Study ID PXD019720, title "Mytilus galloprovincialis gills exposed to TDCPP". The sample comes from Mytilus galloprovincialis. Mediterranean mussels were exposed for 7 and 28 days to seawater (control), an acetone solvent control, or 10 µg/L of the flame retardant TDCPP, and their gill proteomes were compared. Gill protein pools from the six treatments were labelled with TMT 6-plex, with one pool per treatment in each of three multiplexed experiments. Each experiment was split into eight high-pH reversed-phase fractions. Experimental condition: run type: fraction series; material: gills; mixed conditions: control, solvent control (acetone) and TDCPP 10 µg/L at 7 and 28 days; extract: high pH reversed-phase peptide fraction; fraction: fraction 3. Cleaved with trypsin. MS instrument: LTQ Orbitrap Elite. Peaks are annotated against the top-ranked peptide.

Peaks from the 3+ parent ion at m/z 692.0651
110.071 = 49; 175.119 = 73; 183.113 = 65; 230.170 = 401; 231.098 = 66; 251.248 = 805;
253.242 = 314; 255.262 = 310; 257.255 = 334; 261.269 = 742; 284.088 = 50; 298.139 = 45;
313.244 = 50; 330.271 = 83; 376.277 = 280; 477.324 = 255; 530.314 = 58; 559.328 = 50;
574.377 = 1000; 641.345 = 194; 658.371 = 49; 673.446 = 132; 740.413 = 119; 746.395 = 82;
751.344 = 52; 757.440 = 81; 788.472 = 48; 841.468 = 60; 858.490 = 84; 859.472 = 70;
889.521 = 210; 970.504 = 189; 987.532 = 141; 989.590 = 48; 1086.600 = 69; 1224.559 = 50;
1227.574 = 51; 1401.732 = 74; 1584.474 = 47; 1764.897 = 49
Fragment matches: 376.277 [y1]; 477.324 [y2]; 574.377 [y3]; 673.446 [y4]; 788.472 [y5]; 889.521 [y6]; 658.371 [b4]; 757.440 [b5]; 858.490 [b6]; 987.532 [b7]; 1086.600 [b8]; 1401.732 [b11]; 284.088 [b3-NH3]; 641.345 [b4-NH3]; 740.413 [b5-NH3]; 841.468 [b6-NH3]; 970.504 [b7-NH3]; 231.098 [int TE]; 530.314 [int GDK[TMT6plex]]; 230.170 [cleaved tag]
Interpretation: QGDK[TMT6plex]VTEVVTDVPTK[TMT6plex]
Probability correct: 99%
Chemical formula: C85[13C]8H158N20[15N]2O30 | Monoisotopic mass: 2073.1723 Da | Precursor mass error: +0.5 ppm | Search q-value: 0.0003 | Organism: Mytilus galloprovincialis | Precursor neutral mass: 2073.173 Da | Stretches of unproven order: Q1-K4